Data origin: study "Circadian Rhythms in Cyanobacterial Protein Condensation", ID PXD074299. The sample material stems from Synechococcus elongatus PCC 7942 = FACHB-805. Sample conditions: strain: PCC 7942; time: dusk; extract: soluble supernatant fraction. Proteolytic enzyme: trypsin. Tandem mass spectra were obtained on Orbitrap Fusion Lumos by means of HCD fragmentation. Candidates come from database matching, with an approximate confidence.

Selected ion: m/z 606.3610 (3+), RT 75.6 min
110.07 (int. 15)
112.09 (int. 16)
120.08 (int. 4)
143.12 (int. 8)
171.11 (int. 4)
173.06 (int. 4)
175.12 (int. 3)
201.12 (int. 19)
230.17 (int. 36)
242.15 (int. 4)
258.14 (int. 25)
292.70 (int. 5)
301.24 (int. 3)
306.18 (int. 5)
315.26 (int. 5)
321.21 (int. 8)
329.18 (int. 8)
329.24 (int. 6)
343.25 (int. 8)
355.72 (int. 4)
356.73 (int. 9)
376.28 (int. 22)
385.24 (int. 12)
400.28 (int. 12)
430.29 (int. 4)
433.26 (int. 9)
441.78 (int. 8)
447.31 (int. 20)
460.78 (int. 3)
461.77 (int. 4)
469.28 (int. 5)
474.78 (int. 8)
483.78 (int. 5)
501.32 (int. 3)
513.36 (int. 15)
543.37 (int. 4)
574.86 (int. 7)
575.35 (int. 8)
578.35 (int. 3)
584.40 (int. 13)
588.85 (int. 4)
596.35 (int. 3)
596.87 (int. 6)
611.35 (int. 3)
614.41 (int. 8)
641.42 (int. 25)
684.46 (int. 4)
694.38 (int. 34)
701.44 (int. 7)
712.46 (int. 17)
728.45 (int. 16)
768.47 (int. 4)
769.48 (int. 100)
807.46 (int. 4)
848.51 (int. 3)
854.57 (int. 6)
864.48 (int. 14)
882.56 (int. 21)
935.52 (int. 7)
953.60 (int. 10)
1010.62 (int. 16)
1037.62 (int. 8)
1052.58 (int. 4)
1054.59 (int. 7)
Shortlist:
#1 [TMT6plex]-VAIAGAGLAGLSC[Carbamidomethyl]AK[TMT6plex] (near certain, 99%)
Monoisotopic mass: 1816.0646 Da
Residues whose order the peaks leave open: S12-C13
Fragment assignments: internal GL-CO = 143.12 | internal GL = 171.11 | internal LS = 201.12 | whole tag = 230.17 | internal IAG = 242.15 | internal GLS = 258.14 | a1 = 301.24 | internal AGLS = 329.18 | b1 = 329.24 | y1 = 376.28 | b2 = 400.28 | y2-NH3 = 430.29 | y2 = 447.31 | b3 = 513.36 | b4 = 584.40 | b5 = 641.42 | a6 = 684.46 | y4 = 694.38 | b6 = 712.46 | b7 = 769.48 | y5 = 807.46 | a8 = 854.57 | y6 = 864.48 | b8 = 882.56 | y7 = 935.52 | b9 = 953.60 | b10 = 1010.62